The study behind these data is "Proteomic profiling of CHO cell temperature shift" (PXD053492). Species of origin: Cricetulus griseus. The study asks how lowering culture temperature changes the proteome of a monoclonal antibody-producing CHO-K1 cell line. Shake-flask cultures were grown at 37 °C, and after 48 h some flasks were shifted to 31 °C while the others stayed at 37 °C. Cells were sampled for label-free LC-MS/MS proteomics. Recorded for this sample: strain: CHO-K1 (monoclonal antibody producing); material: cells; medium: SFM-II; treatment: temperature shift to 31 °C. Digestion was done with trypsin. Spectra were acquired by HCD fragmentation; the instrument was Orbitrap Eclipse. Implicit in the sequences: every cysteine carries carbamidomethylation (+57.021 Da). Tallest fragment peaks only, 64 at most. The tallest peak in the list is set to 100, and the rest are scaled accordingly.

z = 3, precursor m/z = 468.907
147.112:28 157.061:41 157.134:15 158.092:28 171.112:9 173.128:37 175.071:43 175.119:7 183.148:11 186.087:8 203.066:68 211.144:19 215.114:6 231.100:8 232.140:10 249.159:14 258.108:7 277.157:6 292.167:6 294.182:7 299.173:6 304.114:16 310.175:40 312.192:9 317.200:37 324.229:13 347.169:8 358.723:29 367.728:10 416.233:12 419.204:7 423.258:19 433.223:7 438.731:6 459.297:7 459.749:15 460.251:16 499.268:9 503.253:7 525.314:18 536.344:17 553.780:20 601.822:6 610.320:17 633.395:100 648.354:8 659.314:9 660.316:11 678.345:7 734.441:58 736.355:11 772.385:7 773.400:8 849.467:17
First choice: NALTEEVTKPM[Oxidation]R
Conf.: fairly confident
Matched intensity: 12% | Bonds covered: 7 of 11 | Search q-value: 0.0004
Labelled peaks:
175.119 y1
419.204 y3
648.354 y5
438.731 y7(2+)
503.253 y8(2+)
553.780 y9(2+)
610.320 y10(2+)
186.087 b2
299.173 b3
158.092 a2
Probable second peptide in the scan: SDTPLIYK, 2+, precursor 468.76. Ions: y1 147.112, b2 203.066, b3 304.114, y2 310.175, y3 423.258, y4 536.344, y5 633.395, y6 734.441, y7 849.467